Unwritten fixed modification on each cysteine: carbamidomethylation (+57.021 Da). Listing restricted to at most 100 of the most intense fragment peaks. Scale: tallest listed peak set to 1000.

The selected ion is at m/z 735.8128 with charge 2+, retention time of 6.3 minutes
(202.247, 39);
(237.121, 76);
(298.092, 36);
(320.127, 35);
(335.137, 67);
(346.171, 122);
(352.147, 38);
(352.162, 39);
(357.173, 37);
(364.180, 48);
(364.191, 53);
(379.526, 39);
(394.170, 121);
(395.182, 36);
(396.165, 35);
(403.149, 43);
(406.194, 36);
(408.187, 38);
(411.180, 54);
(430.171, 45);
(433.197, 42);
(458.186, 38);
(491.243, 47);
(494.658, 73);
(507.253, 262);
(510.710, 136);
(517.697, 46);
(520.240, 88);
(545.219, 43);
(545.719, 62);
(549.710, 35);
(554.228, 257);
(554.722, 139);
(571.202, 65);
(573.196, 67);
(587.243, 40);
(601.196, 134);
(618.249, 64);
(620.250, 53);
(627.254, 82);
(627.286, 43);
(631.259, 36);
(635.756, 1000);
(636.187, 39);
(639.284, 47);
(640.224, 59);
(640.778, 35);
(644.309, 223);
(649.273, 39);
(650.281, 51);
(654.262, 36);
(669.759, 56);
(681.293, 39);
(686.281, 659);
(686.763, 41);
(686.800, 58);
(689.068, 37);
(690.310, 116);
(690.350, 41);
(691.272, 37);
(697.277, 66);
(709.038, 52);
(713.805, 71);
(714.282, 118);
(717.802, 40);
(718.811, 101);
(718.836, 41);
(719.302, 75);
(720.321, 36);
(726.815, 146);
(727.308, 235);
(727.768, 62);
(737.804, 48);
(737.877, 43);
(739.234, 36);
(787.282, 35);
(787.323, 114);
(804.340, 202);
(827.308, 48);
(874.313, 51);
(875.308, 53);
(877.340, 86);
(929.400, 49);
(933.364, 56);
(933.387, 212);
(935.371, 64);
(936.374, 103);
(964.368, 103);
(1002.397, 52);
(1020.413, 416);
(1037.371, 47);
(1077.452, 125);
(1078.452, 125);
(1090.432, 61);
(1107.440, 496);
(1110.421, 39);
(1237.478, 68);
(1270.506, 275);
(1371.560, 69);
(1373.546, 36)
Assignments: 635.756 (y10++) | 686.281 (y11++) | 1107.440 (y9+) | 1020.413 (y8+) | 1270.506 (y10+) | 507.253 (y4+) | 554.228 (y9++) | 727.308 (precursor-NH3++) | 644.309 (y5+) | 933.387 (y7+) | 804.340 (y6+) | 726.815 (precursor-H2O++) | 510.710 (y8++) | 1077.452 (b9+) | 1078.452 (b9+ isotope) | 346.171 (b3-H2O+) | 394.170 (y3+) | 787.323 (y6-NH3+) | 936.374 (a8+) | 964.368 (b8+) | 520.240 (b5-H2O+) | 1371.560 (y11+) | 1237.478 (b10+) | 571.202 (internal CHLC) | 545.719 (y9-NH3++) | 1090.432 (y9-NH3+) | 1002.397 (y8-H2O+) | 364.180 (b3+) | 827.308 (b7+) | 545.219 (y9-H2O++) | 627.286 (y5-NH3+) | 433.197 (b4-H2O+) | 649.273 (b6-H2O+) | 352.147 (internal TYS) | 458.186 (y7-H2O++) | 298.092 (internal CH)
Proposed sequence: VTYSSECHLCSK
Posterior probability: 99%
Next best: none in contention
Molecular formula: C60H95N17O22S2; Error: -11.5 ppm; Intensity explained: 64%; Precursor neutral mass: 1469.611 Da; Stretches of unproven order: S11-K12

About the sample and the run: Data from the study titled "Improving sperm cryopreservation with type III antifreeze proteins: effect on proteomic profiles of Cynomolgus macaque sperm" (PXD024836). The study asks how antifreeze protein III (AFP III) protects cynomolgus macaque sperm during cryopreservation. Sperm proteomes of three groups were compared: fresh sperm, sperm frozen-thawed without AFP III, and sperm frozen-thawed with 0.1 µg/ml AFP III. Sample details: organism: Macaca fascicularis; material: sperm. Protease used: trypsin. Data were collected on timsTOF Pro.